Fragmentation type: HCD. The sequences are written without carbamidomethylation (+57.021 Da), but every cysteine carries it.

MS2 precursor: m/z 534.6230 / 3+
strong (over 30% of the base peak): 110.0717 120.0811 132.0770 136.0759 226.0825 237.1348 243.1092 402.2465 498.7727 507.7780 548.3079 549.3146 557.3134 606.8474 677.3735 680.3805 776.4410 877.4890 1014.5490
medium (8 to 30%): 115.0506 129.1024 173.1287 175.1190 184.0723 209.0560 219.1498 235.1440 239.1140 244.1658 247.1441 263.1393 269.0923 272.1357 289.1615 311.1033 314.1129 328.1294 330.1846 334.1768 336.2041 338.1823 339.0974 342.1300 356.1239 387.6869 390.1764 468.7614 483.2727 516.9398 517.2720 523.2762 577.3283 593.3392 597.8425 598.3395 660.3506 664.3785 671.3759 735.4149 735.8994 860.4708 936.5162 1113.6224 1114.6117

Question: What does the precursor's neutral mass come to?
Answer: The neutral mass is 1600.847 Da, from (m/z − 1.00728) × 3.

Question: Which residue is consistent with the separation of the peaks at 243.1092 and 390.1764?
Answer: The gap equals 147.0672 and corresponds to phenylalanine (F), which has a residue mass of 147.0684.

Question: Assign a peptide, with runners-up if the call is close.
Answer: NQFVVHTVQFLNR 99%

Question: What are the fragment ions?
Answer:
* 175.1190 = y1
* 289.1615 = y2
* 402.2465 = y3
* 549.3146 = y4
* 677.3735 = y5
* 776.4410 = y6
* 877.4890 = y7
* 1014.5490 = y8
* 507.7780 = y8++
* 1113.6224 = y9
* 557.3134 = y9++
* 606.8474 = y10++
* 680.3805 = y11++
* 243.1092 = b2
* 390.1764 = b3
* 272.1357 = y2-NH3
* 660.3506 = y5-NH3
* 860.4708 = y7-NH3
* 498.7727 = y8-H2O++
* 548.3079 = y9-H2O++
* 597.8425 = y10-H2O++
* 671.3759 = y11-H2O++
* 735.8994 = y12-NH3++
* 226.0825 = b2-NH3
* 219.1498 = internal-FV-CO
* 237.1348 = internal-VH
* 239.1140 = internal-HT
* 247.1441 = internal-FV
* 336.2041 = internal-VVH
* 338.1823 = internal-VHT
* 483.2727 = internal-FVVH
* 110.0717 = imm(H)
* 120.0811 = imm(F)
* 598.3395 = y10-H2O++ isotope

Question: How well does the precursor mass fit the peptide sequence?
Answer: Expected m/z 534.6231; deviation -0.1 ppm.